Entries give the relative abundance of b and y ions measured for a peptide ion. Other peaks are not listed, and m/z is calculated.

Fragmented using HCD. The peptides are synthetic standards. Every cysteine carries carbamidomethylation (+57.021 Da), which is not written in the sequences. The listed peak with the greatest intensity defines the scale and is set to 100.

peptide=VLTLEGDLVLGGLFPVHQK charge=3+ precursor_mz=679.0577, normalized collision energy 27
[147.113, 4] <y1>
[213.160, 49] <b2>
[275.171, 6] <y2>
[304.679, 3] <y5²⁺>
[314.207, 17] <b3>
[378.214, 5] <y6²⁺>
[412.230, 8] <y3>
[427.292, 2] <b4>
[463.266, 3] <y8²⁺>
[491.777, 6] <y9²⁺>
[548.319, 10] <y10²⁺>
[608.352, 47] <y5>
[654.395, 5] <y12²⁺>
[728.383, 9] <b7>
[740.420, 27] <y14²⁺>
[755.420, 21] <y6>
[804.941, 39] <y15²⁺>
[841.467, 7] <b8>
[861.483, 32] <y16²⁺>
[868.504, 3] <y7>
[912.007, 100] <y17²⁺>
[925.525, 11] <y8>
[940.535, 6] <b9>
[968.549, 9] <y18²⁺>
[982.547, 40] <y9>
[1095.631, 25] <y10>
[1167.662, 2] <b12>
[1194.699, 7] <y11>
[1427.814, 2] <b14>

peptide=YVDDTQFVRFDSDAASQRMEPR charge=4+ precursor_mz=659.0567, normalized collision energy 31
[175.119, 4] <y1>
[263.139, 14] <b2>
[272.172, 39] <y2>
[378.166, 2] <b3>
[408.711, 1] <y6²⁺>
[487.745, 1] <y8²⁺>
[493.193, 1] <b4>
[523.264, 16] <y9²⁺>
[532.255, 1] <y4>
[555.930, 2] <y14³⁺>
[588.953, 1] <y15³⁺>
[624.294, 6] <y11²⁺>
[637.976, 3] <y16³⁺>
[680.662, 3] <y17³⁺>
[681.807, 1] <y12²⁺>
[714.345, 16] <y18³⁺>
[752.687, 13] <y19³⁺>
[755.341, 1] <y13²⁺>
[791.029, 100] <y20³⁺>
[824.052, 18] <y21³⁺>
[882.926, 1] <y15²⁺>
[1051.482, 8] <b18²⁺>

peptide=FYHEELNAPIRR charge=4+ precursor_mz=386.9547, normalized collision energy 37
[175.119, 90] <y1>
[222.656, 4] <y3²⁺>
[224.603, 2] <b3²⁺>
[271.182, 47] <y4²⁺>
[306.701, 42] <y5²⁺>
[331.220, 3] <y2>
[363.722, 35] <y6²⁺>
[412.227, 53] <y10³⁺>
[420.264, 44] <y7²⁺>
[444.304, 4] <y3>
[448.198, 27] <b3>
[484.785, 44] <y8²⁺>
[541.357, 21] <y4>
[549.307, 100] <y9²⁺>
[577.241, 7] <b4>
[612.394, 5] <y5>
[617.836, 8] <y10²⁺>
[706.283, 5] <b5>
[726.437, 6] <y6>

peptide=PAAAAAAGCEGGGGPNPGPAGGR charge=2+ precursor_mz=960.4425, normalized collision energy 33
[169.097, 44] <b2>
[175.119, 6] <y1>
[232.140, 6] <y2>
[240.134, 100] <b3>
[289.162, 17] <y3>
[311.171, 95] <b4>
[360.199, 3] <y4>
[382.208, 74] <b5>
[453.246, 57] <b6>
[457.252, 28] <y5>
[497.247, 1] <y12²⁺>
[514.273, 11] <y6>
[524.283, 16] <b7>
[581.304, 5] <b8>
[611.326, 85] <y7>
[670.294, 2] <y15²⁺>
[698.805, 1] <y16²⁺>
[725.369, 3] <y8>
[734.323, 1] <y17²⁺>
[741.335, 2] <b9>
[769.842, 1] <y18²⁺>
[822.422, 12] <y9>
[870.377, 3] <b10>
[876.398, 1] <y21²⁺>
[879.443, 10] <y10>
[927.399, 1] <b11>
[936.465, 8] <y11>
[984.420, 1] <b12>
[993.486, 9] <y12>
[1041.442, 1] <b13>
[1050.508, 27] <y13>
[1098.463, 2] <b14>
[1179.550, 13] <y14>
[1309.559, 5] <b16>
[1339.581, 14] <y15>
[1396.602, 51] <y16>
[1406.612, 1] <b17>
[1463.633, 1] <b18>
[1467.639, 39] <y17>
[1538.677, 27] <y18>
[1609.714, 14] <y19>
[1631.723, 1] <b20>
[1680.751, 5] <y20>
[1751.788, 2] <y21>
[1822.825, 1] <y22>

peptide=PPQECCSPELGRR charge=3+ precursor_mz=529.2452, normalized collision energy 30
[175.119, 6] <y1>
[195.113, 2] <b2>
[251.166, 9] <y4²⁺>
[315.688, 1] <y5²⁺>
[323.171, 1] <b3>
[364.214, 4] <y6²⁺>
[388.242, 2] <y3>
[407.730, 3] <y7²⁺>
[452.214, 2] <b4>
[487.745, 4] <y8²⁺>
[501.326, 3] <y4>
[567.761, 11] <y9²⁺>
[612.245, 2] <b5>
[630.368, 1] <y5>
[632.282, 24] <y10²⁺>
[696.311, 33] <y11²⁺>
[706.308, 3] <b12²⁺>
[727.421, 2] <y6>
[744.838, 100] <y12²⁺>
[772.275, 1] <b6>
[859.307, 3] <b7>
[1085.403, 3] <b9>

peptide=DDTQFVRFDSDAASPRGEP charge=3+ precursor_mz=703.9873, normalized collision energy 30
[116.071, 33] <y1>
[231.061, 33] <b2>
[278.148, 6] <y5²⁺>
[321.664, 6] <y6²⁺>
[332.109, 18] <b3>
[357.182, 4] <y7²⁺>
[431.706, 2] <b7²⁺>
[458.236, 9] <y4>
[460.167, 10] <b4>
[555.289, 53] <y5>
[562.754, 2] <b9²⁺>
[606.270, 2] <b10²⁺>
[607.236, 14] <b5>
[642.321, 83] <y6>
[663.784, 7] <b11²⁺>
[699.302, 6] <b12²⁺>
[702.829, 40] <y13²⁺>
[706.304, 5] <b6>
[713.358, 78] <y7>
[752.363, 55] <y14²⁺>
[784.395, 37] <y8>
[825.897, 100] <y15²⁺>
[862.405, 11] <b7>
[889.926, 36] <y16²⁺>
[899.422, 14] <y9>
[940.450, 23] <y17²⁺>
[986.454, 15] <y10>
[997.946, 24] <b18²⁺>
[997.964, 24] <y18²⁺>
[1009.474, 4] <b8>
[1101.481, 3] <y11>
[1124.501, 9] <b9>
[1211.533, 5] <b10>
[1248.549, 3] <y12>
[1326.560, 10] <b11>
[1397.597, 5] <b12>

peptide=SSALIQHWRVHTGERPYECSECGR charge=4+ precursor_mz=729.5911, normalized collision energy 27
[175.071, 11] <b2>
[246.108, 33] <b3>
[359.193, 40] <b4>
[392.171, 4] <y3>
[472.277, 6] <b5>
[540.291, 4] <b9²⁺>
[664.964, 12] <y16³⁺>
[721.793, 5] <y11²⁺>
[726.990, 40] <y17³⁺>
[737.389, 12] <b13²⁺>
[737.394, 12] <b7>
[750.304, 8] <y12²⁺>
[772.676, 49] <y18³⁺>
[800.828, 16] <y13²⁺>
[815.363, 100] <y19³⁺>
[853.057, 99] <y20³⁺>
[869.357, 9] <y14²⁺>
[890.752, 39] <y21³⁺>
[914.431, 41] <y22³⁺>

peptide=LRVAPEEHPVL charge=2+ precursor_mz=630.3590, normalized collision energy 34
[132.102, 5] <y1>
[231.170, 16] <y2>
[270.192, 6] <b2>
[328.223, 67] <y3>
[369.261, 2] <b3>
[398.222, 4] <b7²⁺>
[440.298, 9] <b4>
[465.282, 3] <y4>
[466.751, 92] <b8²⁺>
[515.277, 22] <b9²⁺>
[564.812, 25] <b10²⁺>
[573.817, 13] <y10²⁺>
[594.325, 4] <y5>
[666.393, 26] <b6>
[795.436, 98] <b7>
[820.420, 3] <y7>
[891.457, 2] <y8>
[932.495, 100] <b8>